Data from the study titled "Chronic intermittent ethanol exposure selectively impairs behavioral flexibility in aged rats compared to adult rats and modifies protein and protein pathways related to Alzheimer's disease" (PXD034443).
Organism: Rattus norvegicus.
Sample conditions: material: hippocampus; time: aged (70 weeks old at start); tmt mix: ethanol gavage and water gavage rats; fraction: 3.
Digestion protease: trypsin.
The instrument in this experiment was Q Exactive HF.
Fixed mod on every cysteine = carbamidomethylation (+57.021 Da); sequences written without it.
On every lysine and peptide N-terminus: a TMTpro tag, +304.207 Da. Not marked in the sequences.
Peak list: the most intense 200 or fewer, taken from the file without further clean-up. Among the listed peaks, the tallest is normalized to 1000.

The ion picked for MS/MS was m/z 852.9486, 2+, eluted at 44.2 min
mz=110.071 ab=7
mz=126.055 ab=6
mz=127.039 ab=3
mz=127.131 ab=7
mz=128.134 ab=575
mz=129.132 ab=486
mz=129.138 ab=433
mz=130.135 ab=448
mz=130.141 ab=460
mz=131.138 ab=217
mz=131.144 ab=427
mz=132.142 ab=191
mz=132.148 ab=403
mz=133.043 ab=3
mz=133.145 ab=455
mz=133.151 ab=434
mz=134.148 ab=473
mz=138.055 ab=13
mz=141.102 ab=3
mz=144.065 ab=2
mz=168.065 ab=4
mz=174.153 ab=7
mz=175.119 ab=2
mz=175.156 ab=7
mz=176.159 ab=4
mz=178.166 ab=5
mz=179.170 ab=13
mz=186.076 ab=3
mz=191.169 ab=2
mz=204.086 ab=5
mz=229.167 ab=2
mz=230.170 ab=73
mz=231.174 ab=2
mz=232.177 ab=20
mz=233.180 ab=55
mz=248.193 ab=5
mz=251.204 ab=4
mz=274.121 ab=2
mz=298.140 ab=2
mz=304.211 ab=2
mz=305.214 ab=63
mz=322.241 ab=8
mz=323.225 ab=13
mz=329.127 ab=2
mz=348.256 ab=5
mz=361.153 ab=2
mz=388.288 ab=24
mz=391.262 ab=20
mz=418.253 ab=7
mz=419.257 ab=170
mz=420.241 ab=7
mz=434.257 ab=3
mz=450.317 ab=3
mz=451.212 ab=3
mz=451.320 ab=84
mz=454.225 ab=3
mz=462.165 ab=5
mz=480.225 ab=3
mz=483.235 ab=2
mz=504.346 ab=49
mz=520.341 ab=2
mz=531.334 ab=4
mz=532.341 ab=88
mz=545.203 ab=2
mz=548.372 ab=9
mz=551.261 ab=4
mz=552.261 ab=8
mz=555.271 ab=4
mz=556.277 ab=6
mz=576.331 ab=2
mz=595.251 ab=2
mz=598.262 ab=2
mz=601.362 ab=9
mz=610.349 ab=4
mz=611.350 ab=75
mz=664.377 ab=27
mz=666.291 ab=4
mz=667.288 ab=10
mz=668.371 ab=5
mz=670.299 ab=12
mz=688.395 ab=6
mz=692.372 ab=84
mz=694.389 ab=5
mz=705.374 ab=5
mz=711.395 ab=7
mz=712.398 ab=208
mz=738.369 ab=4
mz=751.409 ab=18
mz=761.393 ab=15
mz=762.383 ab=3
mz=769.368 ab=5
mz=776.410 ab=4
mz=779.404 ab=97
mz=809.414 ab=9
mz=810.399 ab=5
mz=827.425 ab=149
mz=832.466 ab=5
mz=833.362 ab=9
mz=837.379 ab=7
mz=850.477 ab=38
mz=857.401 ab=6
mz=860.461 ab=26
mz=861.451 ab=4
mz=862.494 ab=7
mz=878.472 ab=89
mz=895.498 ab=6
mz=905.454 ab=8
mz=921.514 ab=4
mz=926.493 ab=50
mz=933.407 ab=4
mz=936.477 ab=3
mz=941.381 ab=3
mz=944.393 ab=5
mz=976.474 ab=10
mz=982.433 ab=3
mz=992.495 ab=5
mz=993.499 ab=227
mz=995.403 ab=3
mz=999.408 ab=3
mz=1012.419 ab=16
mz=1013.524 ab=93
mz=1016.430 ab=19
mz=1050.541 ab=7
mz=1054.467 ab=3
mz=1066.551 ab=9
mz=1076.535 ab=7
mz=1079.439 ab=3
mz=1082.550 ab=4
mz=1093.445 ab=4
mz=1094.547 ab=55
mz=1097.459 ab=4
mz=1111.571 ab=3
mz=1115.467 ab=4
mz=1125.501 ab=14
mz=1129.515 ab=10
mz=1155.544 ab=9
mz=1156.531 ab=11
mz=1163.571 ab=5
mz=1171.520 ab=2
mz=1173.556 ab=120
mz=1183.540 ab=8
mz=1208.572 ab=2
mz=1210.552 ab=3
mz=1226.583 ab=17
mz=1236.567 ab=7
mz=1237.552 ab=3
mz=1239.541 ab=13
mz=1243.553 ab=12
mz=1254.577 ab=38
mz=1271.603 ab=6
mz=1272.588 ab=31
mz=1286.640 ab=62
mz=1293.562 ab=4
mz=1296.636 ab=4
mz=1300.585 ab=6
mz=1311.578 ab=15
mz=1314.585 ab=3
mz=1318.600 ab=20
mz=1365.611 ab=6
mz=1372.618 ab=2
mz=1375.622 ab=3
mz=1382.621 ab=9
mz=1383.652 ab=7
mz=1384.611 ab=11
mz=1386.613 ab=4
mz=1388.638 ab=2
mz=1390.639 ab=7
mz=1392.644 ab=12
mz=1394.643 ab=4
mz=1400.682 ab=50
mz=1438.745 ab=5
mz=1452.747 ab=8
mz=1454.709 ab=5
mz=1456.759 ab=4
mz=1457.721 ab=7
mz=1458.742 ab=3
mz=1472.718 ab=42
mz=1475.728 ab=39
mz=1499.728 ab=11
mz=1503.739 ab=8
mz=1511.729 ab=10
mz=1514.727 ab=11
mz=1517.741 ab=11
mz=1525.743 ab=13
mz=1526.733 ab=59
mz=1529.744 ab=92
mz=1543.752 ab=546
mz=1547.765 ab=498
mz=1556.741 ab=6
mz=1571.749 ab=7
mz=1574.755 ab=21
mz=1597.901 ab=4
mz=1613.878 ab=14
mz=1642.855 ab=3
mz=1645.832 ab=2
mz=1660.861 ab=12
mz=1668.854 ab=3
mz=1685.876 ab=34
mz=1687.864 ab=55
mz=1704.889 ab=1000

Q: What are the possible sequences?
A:
- NICSVDTCK: 99%

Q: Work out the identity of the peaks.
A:
y1: 451.320
y2: 611.350
y3: 712.398
y4: 827.425
y5: 926.493
y6: 1013.524
y7: 1173.556
y8: 1286.640
b1: 419.257
b2: 532.341
b3: 692.372
b4: 779.404
b5: 878.472
b6: 993.499
b7: 1094.547
b8: 1254.577
y3-H2O: 694.389
y4-H2O: 809.414
y4-NH3: 810.399
y7-H2O: 1155.544
y7-NH3: 1156.531
b4-H2O: 761.393
b4-NH3: 762.383
b5-H2O: 860.461
b5-NH3: 861.451
b6-NH3: 976.474
b7-H2O: 1076.535
b8-H2O: 1236.567
b8-NH3: 1237.552
a1: 391.262
a2: 504.346
a3: 664.377
a4: 751.409
a5: 850.477
a7: 1066.551
a8: 1226.583
p: 1704.889
int. ICS: 361.153
int. CSVD: 462.165
Imm-C(cam): 133.043
cleaved tag: 305.214
reporter ion: 127.131
reporter ion: 128.134
reporter ion: 129.132
reporter ion: 129.138
reporter ion: 130.135
reporter ion: 130.141
reporter ion: 131.138
reporter ion: 131.144
reporter ion: 132.142
reporter ion: 132.148
reporter ion: 133.145
reporter ion: 133.151
reporter ion: 134.148

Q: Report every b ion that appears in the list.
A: b1, b2, b3, b4, b5, b6, b7 and b8.